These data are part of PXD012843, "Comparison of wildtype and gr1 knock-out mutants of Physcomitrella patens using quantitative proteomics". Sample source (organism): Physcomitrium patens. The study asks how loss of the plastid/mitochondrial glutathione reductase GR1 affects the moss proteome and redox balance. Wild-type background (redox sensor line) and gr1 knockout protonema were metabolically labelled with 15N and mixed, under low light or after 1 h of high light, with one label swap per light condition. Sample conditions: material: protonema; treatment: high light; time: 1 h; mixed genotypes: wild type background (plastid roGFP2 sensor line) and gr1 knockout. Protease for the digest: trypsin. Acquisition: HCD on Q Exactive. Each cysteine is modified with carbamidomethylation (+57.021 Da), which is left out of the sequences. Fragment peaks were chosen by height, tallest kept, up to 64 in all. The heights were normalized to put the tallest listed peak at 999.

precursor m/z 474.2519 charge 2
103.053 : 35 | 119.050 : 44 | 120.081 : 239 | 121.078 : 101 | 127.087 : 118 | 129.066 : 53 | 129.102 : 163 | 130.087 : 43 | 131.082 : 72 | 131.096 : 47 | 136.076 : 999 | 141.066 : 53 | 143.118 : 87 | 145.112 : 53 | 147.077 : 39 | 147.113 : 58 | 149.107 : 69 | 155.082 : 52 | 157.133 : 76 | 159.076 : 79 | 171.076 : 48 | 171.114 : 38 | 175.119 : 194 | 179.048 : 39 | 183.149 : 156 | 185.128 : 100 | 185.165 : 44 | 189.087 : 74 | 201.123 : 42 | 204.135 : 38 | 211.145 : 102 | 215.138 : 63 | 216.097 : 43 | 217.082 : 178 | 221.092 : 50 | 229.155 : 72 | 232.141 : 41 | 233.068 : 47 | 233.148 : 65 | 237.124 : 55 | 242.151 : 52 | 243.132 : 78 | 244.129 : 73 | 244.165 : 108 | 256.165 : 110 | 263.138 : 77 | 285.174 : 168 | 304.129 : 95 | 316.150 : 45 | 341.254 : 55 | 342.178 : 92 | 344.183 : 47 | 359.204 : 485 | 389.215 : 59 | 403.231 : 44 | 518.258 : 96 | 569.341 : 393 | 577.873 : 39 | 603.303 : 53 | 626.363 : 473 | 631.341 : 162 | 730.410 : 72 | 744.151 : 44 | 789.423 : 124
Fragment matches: [(175.119, "y1 +R"), (359.204, "y3 +PS"), (569.341, "y5 +PI"), (285.174, "y5++"), (626.363, "y6 +G"), (789.423, "y7 +Y"), (159.076, "b2 +GT"), (342.178, "y3-NH3"), (141.066, "b2-H2O"), (304.129, "b3-H2O"), (131.082, "a2"), (127.087, "internal-GP-CO"), (155.082, "internal-GP"), (183.149, "internal-PI-CO"), (211.145, "internal-PI"), (221.092, "internal-YG"), (136.076, "imm Y")]
Sequence: GTYGPIPSR
Posterior probability: 99%
PTMs: none
Chemical formula: C42H66N12O13
Theoretical neutral mass: 946.4872 Da
Backbone bonds with an ion: 5 of 8
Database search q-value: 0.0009
From protein: Jacalin-type lectin domain-containing protein (LOC112287139, A9TBR3)
Residues: 401-409
Species: Physcomitrium patens
Observed mass: 946.489 Da